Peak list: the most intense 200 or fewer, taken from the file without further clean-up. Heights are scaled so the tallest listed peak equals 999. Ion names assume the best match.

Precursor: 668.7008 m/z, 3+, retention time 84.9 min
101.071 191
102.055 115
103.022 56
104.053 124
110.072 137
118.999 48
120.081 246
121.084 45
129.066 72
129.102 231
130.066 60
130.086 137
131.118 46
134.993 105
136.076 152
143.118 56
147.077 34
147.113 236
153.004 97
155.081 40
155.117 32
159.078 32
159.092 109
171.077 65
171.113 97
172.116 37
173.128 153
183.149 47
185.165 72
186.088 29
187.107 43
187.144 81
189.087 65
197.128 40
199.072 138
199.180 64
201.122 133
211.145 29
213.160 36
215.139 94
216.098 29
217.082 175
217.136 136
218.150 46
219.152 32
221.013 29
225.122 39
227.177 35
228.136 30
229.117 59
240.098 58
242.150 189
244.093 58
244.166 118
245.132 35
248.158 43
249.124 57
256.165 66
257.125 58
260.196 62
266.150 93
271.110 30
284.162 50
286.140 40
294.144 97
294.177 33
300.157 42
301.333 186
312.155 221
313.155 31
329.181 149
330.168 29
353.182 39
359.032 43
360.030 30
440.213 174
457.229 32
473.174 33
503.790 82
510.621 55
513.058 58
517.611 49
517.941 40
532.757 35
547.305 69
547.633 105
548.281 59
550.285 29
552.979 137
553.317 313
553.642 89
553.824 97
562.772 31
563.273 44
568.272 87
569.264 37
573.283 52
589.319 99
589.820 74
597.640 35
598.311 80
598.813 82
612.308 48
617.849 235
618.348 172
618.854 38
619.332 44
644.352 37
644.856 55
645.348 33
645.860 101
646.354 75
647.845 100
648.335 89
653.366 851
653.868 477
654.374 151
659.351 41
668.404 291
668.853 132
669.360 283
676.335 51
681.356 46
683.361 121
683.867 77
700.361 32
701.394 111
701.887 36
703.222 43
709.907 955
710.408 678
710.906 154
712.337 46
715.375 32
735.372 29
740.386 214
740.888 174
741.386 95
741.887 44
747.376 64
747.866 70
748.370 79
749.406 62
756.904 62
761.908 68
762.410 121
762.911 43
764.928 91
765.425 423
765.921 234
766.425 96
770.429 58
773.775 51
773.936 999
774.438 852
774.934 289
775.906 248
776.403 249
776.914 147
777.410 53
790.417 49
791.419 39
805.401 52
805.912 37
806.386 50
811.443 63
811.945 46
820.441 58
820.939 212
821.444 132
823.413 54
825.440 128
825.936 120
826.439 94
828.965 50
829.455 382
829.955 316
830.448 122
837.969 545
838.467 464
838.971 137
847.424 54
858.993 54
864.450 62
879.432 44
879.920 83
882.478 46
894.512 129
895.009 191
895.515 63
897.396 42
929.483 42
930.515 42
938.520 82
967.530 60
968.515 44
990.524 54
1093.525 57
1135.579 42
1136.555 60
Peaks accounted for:
  147.113 y1
  260.196 y2
  503.790 y8++
  617.849 y10++
  653.366 y11++
  709.907 y12++
  773.936 y13++
  837.969 y14++
  894.512 y15++
  217.082 b2
  330.168 b3
  929.483 b16++
  129.102 y1-H2O
  130.086 y1-NH3
  644.352 y11-H2O++
  644.856 y11-NH3++
  701.394 y12-NH3++
  764.928 y13-H2O++
  765.425 y13-NH3++
  828.965 y14-H2O++
  829.455 y14-NH3++
  199.072 b2-H2O
  312.155 b3-H2O
  440.213 b4-H2O
  568.272 b5-H2O
  681.356 b6-H2O
  619.332 b11-H2O++
  102.055 a1
  189.087 a2
  173.128 int. SL-CO
  201.122 int. SL
  229.117 int. EV
  242.150 int. LQ
  257.125 int. QQ
  300.157 int. AEV
  329.181 int. SLQ
  101.071 Q immonium
  120.081 F immonium
  121.084 F immonium 13C
  313.155 b3-H2O 13C
  618.348 y10++ 13C
  618.854 y10++ 13C2
  653.868 y11++ 13C
  654.374 y11++ 13C2
  710.408 y12++ 13C
  710.906 y12++ 13C2
  765.921 y13-NH3++ 13C
  766.425 y13-NH3++ 13C2
  774.438 y13++ 13C
  774.934 y13++ 13C2
  829.955 y14-NH3++ 13C
  838.467 y14++ 13C
  838.971 y14++ 13C2
  895.009 y15++ 13C
  895.515 y15++ 13C2
Possible sequences:
- ESLQQLAEVTREGFRLK (prob. 99%)
PTMs: none; Formula: C87H146N26O28; Calculated monoisotopic mass: 2003.0800 Da; Mass error: +0.3 ppm; Intensity explained: 53%; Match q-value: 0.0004; Residues whose order the peaks leave open: E1-S2, E8-V9, T10-R15

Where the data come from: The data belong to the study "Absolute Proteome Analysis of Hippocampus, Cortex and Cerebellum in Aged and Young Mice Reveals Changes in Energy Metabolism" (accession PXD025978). The sample originates from Mus musculus. Sample conditions: strain: C57BL/10J; extract: SDS lysate, MED FASP LysC and trypsin digest. The protein sample was treated with trypsin for digestion. For these measurements the instrument was Q Exactive HF and fragmentation was done by HCD.